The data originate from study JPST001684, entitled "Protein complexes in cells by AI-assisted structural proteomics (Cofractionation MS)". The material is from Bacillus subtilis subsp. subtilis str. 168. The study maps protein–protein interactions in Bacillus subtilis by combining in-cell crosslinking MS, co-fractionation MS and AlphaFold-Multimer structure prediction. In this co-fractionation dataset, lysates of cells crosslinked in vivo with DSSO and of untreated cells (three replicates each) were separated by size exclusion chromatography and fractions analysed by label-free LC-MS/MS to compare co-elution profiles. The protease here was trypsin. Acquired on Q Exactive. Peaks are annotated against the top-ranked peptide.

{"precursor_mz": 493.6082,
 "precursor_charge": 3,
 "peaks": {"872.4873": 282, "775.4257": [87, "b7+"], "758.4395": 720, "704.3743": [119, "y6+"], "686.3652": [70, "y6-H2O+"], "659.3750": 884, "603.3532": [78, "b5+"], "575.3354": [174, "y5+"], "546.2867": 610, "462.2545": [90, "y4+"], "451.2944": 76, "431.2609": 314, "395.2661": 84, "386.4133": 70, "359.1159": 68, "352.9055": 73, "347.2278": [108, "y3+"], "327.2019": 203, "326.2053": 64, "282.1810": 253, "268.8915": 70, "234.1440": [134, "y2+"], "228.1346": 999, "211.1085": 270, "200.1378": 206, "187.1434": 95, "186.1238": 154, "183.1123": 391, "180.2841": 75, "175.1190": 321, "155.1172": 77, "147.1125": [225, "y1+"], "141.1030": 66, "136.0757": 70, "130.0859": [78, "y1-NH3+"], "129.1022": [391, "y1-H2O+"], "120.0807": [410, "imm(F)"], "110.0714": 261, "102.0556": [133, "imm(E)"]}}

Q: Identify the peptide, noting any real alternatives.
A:
1) FKVDLTAELDLSK: 99%